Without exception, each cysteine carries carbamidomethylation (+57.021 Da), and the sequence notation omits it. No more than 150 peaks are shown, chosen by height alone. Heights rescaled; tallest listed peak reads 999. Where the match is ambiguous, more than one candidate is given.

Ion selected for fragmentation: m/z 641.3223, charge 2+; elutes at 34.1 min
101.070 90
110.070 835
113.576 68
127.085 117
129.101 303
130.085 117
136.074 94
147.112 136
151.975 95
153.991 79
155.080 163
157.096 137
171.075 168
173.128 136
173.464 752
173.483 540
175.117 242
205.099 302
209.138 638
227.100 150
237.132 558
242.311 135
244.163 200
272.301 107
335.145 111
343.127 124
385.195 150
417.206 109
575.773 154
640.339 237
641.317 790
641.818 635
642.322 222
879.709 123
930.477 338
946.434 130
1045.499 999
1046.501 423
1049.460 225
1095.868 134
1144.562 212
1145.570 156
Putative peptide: HVDACLTPVNR
Probability correct: 0.90
Formula: C53H88N18O17S; Mass error: +0.4 ppm; Bonds covered: 4 of 10; Observed mass: 1280.630 Da; Residues the ladder does not order: A4-N10
Peak identities: y9 (1045.499), imm(H) (110.070), precursor^2 (641.317), a2 (209.138), precursor^2 iso1 (641.818), b2 (237.132), y9 iso1 (1046.501), y8 (930.477), y1 (175.117), precursor^2 iso2 (642.322), y10 (1144.562), y10 iso1 (1145.570)

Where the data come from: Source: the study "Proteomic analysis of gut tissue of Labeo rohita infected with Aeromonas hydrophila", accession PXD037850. This one is from Labeo rohita. Proteomic comparison of intestine tissue of Labeo rohita (rohu) infected with Aeromonas hydrophila versus PBS-injected controls, sampled 48 hours after challenge. Label-free discovery proteomics on four pooled samples per group, with targeted SRM validation. Peptides were produced with trypsin as the protease. The instrument in this experiment was Orbitrap Fusion; ions were fragmented by HCD.